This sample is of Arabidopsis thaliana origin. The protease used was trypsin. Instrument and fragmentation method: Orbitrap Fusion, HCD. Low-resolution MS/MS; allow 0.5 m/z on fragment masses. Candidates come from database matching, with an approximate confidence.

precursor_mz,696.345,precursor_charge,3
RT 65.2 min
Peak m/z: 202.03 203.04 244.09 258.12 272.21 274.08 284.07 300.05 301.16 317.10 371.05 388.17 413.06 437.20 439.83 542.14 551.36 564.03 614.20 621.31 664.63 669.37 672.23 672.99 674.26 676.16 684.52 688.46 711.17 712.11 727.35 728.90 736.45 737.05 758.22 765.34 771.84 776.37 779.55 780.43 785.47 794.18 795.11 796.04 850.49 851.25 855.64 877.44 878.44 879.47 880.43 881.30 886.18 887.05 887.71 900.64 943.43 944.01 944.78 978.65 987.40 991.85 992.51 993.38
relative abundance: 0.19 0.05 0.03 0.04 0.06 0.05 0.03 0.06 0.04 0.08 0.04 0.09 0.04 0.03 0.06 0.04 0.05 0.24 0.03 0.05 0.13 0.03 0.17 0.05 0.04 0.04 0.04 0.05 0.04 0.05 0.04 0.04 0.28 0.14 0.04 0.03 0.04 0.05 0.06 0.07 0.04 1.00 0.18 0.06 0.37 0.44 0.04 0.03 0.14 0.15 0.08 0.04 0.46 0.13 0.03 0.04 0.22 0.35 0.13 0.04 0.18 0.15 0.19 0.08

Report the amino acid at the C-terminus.
R, that is, arginine.

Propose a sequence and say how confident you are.
NSDAIDETDLLEETLRPR
Confidence: 99%
Next best: none

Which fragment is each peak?
m/z 202.03: b2
m/z 272.21: y2
m/z 300.05: b3-NH3
m/z 317.10: b3
m/z 388.17: b4
m/z 564.03: y9 2+
m/z 621.31: y10 2+
m/z 672.23: y11 2+
m/z 736.45: y12 2+
m/z 794.18: y13 2+
m/z 850.49: y14 2+
m/z 886.18: y15 2+
m/z 943.43: y16 2+ or b9-H2O
m/z 987.40: y17 2+